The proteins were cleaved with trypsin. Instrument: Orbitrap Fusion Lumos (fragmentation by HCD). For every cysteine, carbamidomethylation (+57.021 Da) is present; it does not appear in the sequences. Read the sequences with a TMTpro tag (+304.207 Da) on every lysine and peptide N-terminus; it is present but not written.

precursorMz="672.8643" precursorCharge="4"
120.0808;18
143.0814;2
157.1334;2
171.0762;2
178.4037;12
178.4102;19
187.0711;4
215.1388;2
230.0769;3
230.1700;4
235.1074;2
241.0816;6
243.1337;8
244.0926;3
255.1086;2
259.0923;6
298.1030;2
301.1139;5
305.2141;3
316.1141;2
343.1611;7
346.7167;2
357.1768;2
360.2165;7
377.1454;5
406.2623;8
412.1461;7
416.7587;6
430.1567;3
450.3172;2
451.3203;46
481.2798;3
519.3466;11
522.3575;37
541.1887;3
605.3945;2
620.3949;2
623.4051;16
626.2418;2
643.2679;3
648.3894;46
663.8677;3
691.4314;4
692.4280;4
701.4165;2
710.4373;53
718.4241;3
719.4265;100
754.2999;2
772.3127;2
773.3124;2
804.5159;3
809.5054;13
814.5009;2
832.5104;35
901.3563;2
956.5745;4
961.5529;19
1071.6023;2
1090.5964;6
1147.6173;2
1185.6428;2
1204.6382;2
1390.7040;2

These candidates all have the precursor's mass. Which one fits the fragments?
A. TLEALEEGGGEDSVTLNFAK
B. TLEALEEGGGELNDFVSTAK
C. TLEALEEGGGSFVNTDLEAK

B, sequence TLEALEEGGGELNDFVSTAK. Totals of matched b and y ions: 12 for A, 18 for B and 11 for C.

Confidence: 99%
Peak annotations: 120.0808 F immonium | 187.0711 int(EG) | 215.1388 int(LE-CO) | 230.0769 int(ND) | 241.0816 int(EE-H2O) | 243.1337 int(LE) | 244.0926 int(EGG) | 259.0923 int(EE) | 298.1030 int(EEG-H2O) | 301.1139 int(EGGG) | 305.2141 whole tag | 316.1141 int(EEG) | 343.1611 int(LND) | 346.7167 y4-H2O++ | 357.1768 int(ELN) | 377.1454 int(NDF) | 406.2623 b1+ | 451.3203 y1+ | 519.3466 b2+ | 522.3575 y2+ | 605.3945 y3-H2O+ | 620.3949 a3+ | 623.4051 y3+ | 648.3894 b3+ | 691.4314 a4+ | 692.4280 y4-H2O+ | 701.4165 b4-H2O+ | 710.4373 y4+ | 719.4265 b4+ | 804.5159 a5+ | 809.5054 y5+ | 814.5009 b5-H2O+ | 832.5104 b5+ | 956.5745 y6+ | 961.5529 b6+ | 1071.6023 y7+ | 1090.5964 b7+ | 1147.6173 b8+ | 1185.6428 y8+ | 1204.6382 b9+ | 1390.7040 b11+